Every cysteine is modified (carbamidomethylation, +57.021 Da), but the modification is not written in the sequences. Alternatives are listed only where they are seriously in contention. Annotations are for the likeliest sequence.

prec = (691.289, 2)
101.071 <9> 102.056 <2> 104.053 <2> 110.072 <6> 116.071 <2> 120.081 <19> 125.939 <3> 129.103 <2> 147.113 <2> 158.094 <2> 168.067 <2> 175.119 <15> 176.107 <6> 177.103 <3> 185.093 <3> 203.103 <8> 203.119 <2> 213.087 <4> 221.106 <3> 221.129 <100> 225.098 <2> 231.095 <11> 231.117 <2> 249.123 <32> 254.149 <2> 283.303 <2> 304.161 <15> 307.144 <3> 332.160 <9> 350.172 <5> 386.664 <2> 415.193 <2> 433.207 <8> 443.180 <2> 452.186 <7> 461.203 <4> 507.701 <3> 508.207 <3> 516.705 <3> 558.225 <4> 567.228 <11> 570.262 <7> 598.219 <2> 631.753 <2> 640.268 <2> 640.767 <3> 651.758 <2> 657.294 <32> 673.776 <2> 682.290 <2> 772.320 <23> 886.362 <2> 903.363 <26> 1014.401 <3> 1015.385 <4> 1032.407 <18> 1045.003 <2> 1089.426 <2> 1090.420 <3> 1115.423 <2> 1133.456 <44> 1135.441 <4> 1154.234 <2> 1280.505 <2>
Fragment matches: a2 221.129 | y9 1133.456 | b2 249.123 | y5 657.294 | y7 903.363 | y6 772.320 | F immonium 120.081 | y8 1032.407 | y2 304.161 | y1 175.119 | int. TE 231.095 | y9(2+) 567.228 | b3-18 332.160 | y3 433.207 | int. TE-28 203.103 | y4 570.262 | y7(2+) 452.186 | H immonium 110.072 | b3 350.172 | y9-18(2+) 558.225 | y8-17 1015.385 | b4-18 461.203 | int. TE-18 213.087 | y8-18(2+) M+1 508.207 | y10(2+) 640.767 | y8-18 1014.401 | y8(2+) 516.705 | y8-18(2+) 507.701 | y1-17 158.094 | b2-18 231.117 | int. SH 225.098 | y10-18(2+) 631.753 | precursor-18(2+) 682.290 | y10 1280.505 | y7-18(2+) 443.180 | y6(2+) 386.664 | E immonium 102.056 | y5-17 640.268 | y3-18 415.193 | M immonium 104.053
Putative peptide: TFTEMDSHEER (confident)
Modified residues: none; Molecular formula: C56H84N16O23S; Explained intensity: 87%; Bond coverage: 10 of 10; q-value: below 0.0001; Order not shown by the fragments: none

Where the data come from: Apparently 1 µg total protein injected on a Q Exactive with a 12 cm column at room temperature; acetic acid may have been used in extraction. Cleavage enzyme: trypsin. The peptide ions were fragmented by HCD.